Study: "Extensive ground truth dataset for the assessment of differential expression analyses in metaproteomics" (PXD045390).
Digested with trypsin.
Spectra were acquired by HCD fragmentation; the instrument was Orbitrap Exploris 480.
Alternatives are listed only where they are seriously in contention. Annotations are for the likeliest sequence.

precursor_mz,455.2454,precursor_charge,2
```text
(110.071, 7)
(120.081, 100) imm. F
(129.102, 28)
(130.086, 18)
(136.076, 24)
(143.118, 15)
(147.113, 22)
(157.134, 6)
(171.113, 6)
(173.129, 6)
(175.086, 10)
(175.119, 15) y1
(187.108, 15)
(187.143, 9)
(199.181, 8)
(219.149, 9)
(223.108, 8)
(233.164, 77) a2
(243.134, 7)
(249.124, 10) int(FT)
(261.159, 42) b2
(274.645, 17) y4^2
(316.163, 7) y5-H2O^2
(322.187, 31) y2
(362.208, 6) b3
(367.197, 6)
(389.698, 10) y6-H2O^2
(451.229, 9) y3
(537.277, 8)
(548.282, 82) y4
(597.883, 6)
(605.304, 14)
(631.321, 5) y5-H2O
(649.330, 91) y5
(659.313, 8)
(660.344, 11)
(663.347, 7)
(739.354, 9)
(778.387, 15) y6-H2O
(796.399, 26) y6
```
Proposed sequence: LFTPEFR
Confidence: moderate, 80%
Alternative assignments: IFTPEFR, very weak, 20%
Precursor neutral mass: 908.476 Da